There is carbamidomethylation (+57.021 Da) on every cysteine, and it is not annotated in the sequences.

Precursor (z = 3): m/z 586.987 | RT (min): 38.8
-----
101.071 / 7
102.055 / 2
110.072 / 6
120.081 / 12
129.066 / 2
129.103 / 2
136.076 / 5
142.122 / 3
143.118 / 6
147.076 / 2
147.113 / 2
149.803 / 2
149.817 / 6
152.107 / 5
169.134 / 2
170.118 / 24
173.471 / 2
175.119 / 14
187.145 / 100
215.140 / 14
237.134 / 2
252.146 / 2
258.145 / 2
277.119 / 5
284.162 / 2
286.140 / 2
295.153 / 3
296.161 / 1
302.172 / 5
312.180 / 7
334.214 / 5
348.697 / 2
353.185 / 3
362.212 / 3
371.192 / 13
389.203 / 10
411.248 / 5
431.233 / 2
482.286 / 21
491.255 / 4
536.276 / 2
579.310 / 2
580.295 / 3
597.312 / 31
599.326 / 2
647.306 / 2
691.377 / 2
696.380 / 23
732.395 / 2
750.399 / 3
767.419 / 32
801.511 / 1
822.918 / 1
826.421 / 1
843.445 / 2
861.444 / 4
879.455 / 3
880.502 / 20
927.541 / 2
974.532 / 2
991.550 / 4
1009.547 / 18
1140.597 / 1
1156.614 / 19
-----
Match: TLSSK(+86.04)FELAVDAVHR
Confidence: 90%
Modifications: hydroxyisobutyrylation on K5 | Bonds covered: 13 of 14 | Taxon: Mus musculus | Order not fixed by the main ion series: T1-L2
Identified fragments:
-----
101.071 / 7 ?
102.055 / 2 E immonium
110.072 / 6 H immonium
120.081 / 12 F immonium
129.066 / 2 ?
129.103 / 2 ?
136.076 / 5 ?
142.122 / 3 ?
143.118 / 6 ?
147.076 / 2 ?
147.113 / 2 ?
149.803 / 2 ?
149.817 / 6 ?
152.107 / 5 ?
169.134 / 2 ?
170.118 / 24 ?
173.471 / 2 ?
175.119 / 14 y1
187.145 / 100 a2
215.140 / 14 b2
237.134 / 2 internal-VH
252.146 / 2 ?
258.145 / 2 ?
277.119 / 5 internal-FE
284.162 / 2 b3-H2O
286.140 / 2 internal-AVD
295.153 / 3 y2-NH3
296.161 / 1 ?
302.172 / 5 b3
312.180 / 7 y2
334.214 / 5 internal-K(+86.04)F-CO
348.697 / 2 y6²⁺
353.185 / 3 ?
362.212 / 3 internal-K(+86.04)F
371.192 / 13 b4-H2O
389.203 / 10 b4
411.248 / 5 y3
431.233 / 2 ?
482.286 / 21 y4
491.255 / 4 internal-K(+86.04)FE
536.276 / 2 internal-SSK(+86.04)F
579.310 / 2 ?
580.295 / 3 ?
597.312 / 31 y5
599.326 / 2 ?
647.306 / 2 ?
691.377 / 2 ?
696.380 / 23 y6
732.395 / 2 b6-H2O
750.399 / 3 b6
767.419 / 32 y7
801.511 / 1 ?
822.918 / 1 ?
826.421 / 1 ?
843.445 / 2 ?
861.444 / 4 b7-H2O
879.455 / 3 b7
880.502 / 20 y8
927.541 / 2 ?
974.532 / 2 ?
991.550 / 4 ?
1009.547 / 18 y9
1140.597 / 1 ?
1156.614 / 19 y10
-----

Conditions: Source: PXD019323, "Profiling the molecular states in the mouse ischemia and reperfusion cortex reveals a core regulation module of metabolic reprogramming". Material from Mus musculus was analysed. The digesting enzyme was trypsin. Instrument and fragmentation method: Q Exactive Plus, HCD.